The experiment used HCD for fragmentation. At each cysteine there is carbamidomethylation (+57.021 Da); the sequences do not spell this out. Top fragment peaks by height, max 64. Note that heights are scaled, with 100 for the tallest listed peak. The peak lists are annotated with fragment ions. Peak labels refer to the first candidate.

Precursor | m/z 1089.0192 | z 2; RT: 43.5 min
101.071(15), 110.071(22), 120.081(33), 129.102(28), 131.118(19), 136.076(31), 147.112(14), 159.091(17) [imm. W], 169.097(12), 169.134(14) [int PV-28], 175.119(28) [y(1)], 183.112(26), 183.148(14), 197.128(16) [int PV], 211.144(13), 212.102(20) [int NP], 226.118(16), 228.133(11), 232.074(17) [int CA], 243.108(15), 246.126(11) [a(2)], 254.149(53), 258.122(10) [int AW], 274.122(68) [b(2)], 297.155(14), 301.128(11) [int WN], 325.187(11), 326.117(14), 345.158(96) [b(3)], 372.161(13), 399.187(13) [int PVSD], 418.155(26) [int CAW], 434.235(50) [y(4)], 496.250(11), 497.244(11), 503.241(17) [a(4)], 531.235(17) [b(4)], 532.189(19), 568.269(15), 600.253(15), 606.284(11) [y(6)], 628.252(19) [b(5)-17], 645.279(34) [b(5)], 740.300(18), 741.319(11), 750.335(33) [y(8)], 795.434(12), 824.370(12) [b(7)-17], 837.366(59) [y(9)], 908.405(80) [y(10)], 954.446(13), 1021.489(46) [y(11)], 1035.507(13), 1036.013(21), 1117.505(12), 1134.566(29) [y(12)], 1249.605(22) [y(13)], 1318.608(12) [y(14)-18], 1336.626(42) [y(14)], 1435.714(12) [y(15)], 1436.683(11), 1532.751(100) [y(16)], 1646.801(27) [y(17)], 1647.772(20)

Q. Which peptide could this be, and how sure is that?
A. ICAWNPVSDLLASGSGDSTAR
Reliability: firm

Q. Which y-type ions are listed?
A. y1, y4, y6, y8, y9, y10, y11, y12, y13, y14, y15, y16 and y17.

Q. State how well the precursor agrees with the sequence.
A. The calculated m/z equals 1089.0182; accordingly, the error equals +0.9 ppm.